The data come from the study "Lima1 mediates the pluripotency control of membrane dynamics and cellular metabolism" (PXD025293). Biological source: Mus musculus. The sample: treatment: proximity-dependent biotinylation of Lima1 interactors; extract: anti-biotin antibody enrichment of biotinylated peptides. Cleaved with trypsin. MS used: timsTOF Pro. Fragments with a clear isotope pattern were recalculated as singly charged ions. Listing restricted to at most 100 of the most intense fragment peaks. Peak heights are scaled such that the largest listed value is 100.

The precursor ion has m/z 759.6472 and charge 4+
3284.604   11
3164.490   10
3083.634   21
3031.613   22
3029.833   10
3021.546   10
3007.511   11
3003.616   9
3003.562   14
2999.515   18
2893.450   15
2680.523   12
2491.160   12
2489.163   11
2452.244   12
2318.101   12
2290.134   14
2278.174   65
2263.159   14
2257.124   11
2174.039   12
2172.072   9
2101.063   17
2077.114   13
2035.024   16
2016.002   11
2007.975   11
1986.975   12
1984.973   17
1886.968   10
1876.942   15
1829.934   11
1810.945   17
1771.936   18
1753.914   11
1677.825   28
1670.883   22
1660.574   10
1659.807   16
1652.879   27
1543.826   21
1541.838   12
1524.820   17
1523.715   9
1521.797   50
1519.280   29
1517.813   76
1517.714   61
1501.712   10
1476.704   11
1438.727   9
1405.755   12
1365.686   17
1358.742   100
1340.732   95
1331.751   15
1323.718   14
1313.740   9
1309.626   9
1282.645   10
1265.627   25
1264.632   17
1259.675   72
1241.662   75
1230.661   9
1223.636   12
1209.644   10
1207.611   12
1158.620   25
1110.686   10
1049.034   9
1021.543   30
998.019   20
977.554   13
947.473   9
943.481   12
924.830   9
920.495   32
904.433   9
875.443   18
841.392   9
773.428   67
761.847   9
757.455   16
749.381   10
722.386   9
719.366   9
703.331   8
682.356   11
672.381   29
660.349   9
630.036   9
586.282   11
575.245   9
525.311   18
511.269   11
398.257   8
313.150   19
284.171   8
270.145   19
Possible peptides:
1. KPFGTLLHTYTVPSQTGGETFTFQIHK [near certain, 99%]
Mods: none
Formula: C141H211N35O40
Calculated mass: 3034.5553 Da
Intensity explained: 45%
Bonds covered: 14 of 26
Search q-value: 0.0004
Species: Mus musculus
Peaks accounted for:
284.171 → y2
313.150 → internal PSQ
511.269 → y8^2+
525.311 → y4
672.381 → y5
757.455 → b7
773.428 → y6
920.495 → y7
943.481 → b18^2+
977.554 → b9-H2O
1021.543 → y8
1158.620 → b10
1207.611 → y10
1241.662 → b11-H2O
1259.675 → b11
1264.632 → y11
1265.627 → y11 isotope
1340.732 → b12-H2O
1358.742 → b12
1365.686 → y12
1476.704 → y13-NH3
1524.820 → b14-H2O
1652.879 → b15-H2O
1659.807 → y15-H2O
1670.883 → b15
1677.825 → y15
1753.914 → b16-H2O
1771.936 → b16
1810.945 → b17-H2O
2263.159 → b21